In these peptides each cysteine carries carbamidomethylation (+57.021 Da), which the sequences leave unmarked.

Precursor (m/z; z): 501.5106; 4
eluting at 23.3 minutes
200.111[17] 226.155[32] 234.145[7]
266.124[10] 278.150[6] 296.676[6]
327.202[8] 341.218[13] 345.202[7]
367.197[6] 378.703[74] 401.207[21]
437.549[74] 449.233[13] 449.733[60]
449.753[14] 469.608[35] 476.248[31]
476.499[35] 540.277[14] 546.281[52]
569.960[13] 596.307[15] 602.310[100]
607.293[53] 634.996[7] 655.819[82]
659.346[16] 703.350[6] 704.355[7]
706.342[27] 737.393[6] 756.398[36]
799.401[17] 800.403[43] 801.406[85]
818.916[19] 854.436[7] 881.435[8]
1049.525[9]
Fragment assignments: y(6) at 659.346, y(7) +P at 756.398, y(7)^2+ at 378.703, y(12)^2+ at 607.293, y(13)^2+ +P at 655.819, y(13)^3+ at 437.549, y(14)^2+ +T at 706.342, y(16)^2+ +PK at 818.916, y(16)^3+ at 546.281, y(17)^2+ +A at 854.436, y(17)^3+ at 569.960, y(18)^3+ +P at 602.310, y(19)^4+ +P at 476.248, b(4) at 367.197, b(6)^2+ +PK at 296.676, b(3)-18 at 278.150, internal PK at 226.155, internal PKT at 327.202, y(19)^4+ iso1 at 476.499
Likeliest peptide: TPPAPKTPPSSGEPPKSGDR [90%]
PTMs: none; Molecular formula: C86H139N25O30; Monoisotopic mass: 2002.0120 Da; Error: +0.7 ppm; Intensity explained: 62%; Backbone bonds with an ion: 9 of 19; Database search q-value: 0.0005; Protein match: Microtubule-associated protein tau (MAPT, P10636); Precursor neutral mass: 2002.013 Da

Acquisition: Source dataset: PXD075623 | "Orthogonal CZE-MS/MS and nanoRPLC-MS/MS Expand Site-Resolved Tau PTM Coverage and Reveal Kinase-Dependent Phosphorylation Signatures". Sample origin: Homo sapiens. Protease: trypsin. Spectra were acquired by HCD fragmentation; the instrument was Orbitrap Exploris 480.